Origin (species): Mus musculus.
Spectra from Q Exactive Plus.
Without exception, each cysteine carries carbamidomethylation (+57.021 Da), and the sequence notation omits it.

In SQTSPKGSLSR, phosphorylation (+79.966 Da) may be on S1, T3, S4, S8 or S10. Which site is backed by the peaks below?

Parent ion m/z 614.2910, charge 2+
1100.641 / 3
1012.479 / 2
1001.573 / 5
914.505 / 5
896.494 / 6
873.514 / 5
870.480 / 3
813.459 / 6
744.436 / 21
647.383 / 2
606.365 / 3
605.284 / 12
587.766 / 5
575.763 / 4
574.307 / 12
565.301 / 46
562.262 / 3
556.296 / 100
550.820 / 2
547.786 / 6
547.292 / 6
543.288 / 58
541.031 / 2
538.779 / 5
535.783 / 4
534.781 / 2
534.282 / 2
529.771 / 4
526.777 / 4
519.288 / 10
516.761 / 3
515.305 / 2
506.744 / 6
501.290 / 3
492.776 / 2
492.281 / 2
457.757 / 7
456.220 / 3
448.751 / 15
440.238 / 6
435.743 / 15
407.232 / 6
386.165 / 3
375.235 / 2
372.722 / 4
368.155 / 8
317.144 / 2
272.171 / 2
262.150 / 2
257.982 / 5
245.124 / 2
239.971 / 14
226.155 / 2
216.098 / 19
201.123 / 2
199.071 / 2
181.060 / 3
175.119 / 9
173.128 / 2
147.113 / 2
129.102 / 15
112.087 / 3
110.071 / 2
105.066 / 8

It sits on S4: SQTS(+79.97)PKGSLSR. The assignment to S4 agrees with b3 at 317.144 and y8^2 at 456.220, while the assignment to T3 does not. Evidence: b2 at 216.098, y8^2 at 456.220 and y9^2 at 506.744. Fits S4. Does not fit S1. Evidence: y7^2 at 372.722, y5 at 519.288 and y7 at 744.436. Fits S4. Does not fit S8.

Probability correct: 0.99
Annotation:
175.119,y1
262.150,y2
375.235,y3
519.288,y5
647.383,y6
744.436,y7
372.722,y7^2
456.220,y8^2
1012.479,y9
506.744,y9^2
216.098,b2
317.144,b3
245.124,y2-17
813.459,y8-98
407.232,y8-98^2
914.505,y9-98
457.757,y9-98^2
562.262,y10-17^2
199.071,b2-17
386.165,b4-98
565.301,parent-98^2
605.284,parent-18^2
112.087,R-17 immonium